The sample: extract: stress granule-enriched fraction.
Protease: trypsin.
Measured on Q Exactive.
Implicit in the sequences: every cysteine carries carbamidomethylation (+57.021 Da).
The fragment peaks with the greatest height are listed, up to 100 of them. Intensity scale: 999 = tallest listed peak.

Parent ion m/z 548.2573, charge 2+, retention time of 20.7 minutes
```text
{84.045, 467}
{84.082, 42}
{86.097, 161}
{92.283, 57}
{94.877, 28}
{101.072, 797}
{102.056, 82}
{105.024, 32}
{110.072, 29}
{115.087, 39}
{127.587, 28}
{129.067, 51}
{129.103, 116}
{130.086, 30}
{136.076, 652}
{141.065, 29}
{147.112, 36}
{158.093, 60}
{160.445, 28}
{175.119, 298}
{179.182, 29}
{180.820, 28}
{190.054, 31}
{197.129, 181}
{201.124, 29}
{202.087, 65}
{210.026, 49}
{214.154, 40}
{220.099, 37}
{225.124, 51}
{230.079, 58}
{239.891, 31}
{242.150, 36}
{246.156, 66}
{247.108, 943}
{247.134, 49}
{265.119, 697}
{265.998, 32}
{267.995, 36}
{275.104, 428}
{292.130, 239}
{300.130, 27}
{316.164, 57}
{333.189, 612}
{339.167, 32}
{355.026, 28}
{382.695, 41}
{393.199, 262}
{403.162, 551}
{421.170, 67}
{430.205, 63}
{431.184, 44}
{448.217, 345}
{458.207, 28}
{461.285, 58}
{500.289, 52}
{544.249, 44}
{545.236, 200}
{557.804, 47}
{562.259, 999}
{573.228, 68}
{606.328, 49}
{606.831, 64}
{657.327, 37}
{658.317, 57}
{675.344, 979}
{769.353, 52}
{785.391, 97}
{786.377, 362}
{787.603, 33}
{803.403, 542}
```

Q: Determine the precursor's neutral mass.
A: 1094.500 Da. Working: subtract the proton mass 1.00728 from the m/z, then multiply by 2.

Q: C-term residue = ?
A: The residue is arginine (R).

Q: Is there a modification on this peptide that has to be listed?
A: No.

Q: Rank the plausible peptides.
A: EYQLNDSAR
Assignment confidence: 0.99

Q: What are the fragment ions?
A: imm(E-H2O) at 84.045 | imm(L/I) at 86.097 | imm(Q) at 101.072 | a1 at 102.056 | imm(Y) at 136.076 | y1-NH3 at 158.093 | y1 at 175.119 | internal-QL-CO at 214.154 | internal-ND at 230.079 | internal-QL at 242.150 | y2 at 246.156 | a2 at 265.119 | b2-H2O at 275.104 | internal-YQ at 292.130 | y3-NH3 at 316.164 | y3 at 333.189 | y7-H2O 2+ at 393.199 | b3-H2O at 403.162 | b3 at 421.170 | y4-H2O at 430.205 | y4 at 448.217 | y5-H2O at 544.249 | y5-NH3 at 545.236 | y5 at 562.259 | y6-H2O at 657.327 | y6-NH3 at 658.317 | y6 at 675.344 | y7-H2O at 785.391 | y7-NH3 at 786.377 | y7 at 803.403

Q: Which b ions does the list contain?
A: b3.

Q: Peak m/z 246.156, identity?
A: Identity of m/z 246.156: y2 - the last 2 residues (AR), charge 1+.

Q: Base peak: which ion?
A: The ion y5 accounts for m/z 562.259: the last 5 residues (NDSAR), charge 1+.